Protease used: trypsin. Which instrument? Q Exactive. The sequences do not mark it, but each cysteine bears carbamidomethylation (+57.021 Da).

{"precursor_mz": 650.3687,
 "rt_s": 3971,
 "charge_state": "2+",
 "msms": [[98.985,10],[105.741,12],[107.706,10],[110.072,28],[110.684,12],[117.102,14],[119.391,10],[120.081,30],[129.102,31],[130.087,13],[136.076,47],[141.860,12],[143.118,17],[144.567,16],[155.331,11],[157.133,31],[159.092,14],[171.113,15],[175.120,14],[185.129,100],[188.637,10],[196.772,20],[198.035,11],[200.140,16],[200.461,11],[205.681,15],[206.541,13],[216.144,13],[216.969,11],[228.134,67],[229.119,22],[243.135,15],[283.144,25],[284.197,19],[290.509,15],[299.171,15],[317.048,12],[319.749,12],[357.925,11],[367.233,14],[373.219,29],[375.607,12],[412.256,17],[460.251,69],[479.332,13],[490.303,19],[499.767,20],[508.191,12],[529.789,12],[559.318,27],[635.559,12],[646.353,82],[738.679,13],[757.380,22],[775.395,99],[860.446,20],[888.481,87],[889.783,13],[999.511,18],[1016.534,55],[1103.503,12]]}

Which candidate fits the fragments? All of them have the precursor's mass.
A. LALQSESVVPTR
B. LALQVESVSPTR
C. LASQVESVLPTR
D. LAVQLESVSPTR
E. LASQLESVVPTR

Candidate D.

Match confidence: 99%
Peak assignments: 175.120 is y1 +R; 373.219 is y3 +PT; 460.251 is y4 +S; 559.318 is y5 +V; 646.353 is y6 +S; 775.395 is y7 +E; 888.481 is y8 +L; 1016.534 is y9 +Q; 185.129 is b2 +LA; 284.197 is b3 +V; 412.256 is b4 +Q; 757.380 is y7-H2O; 999.511 is y9-NH3; 499.767 is y9-H2O²⁺; 157.133 is a2; 143.118 is AV-CO internal; 171.113 is AV internal; 200.140 is VQ-CO internal; 228.134 is VQ internal; 243.135 is LE internal; 299.171 is AVQ internal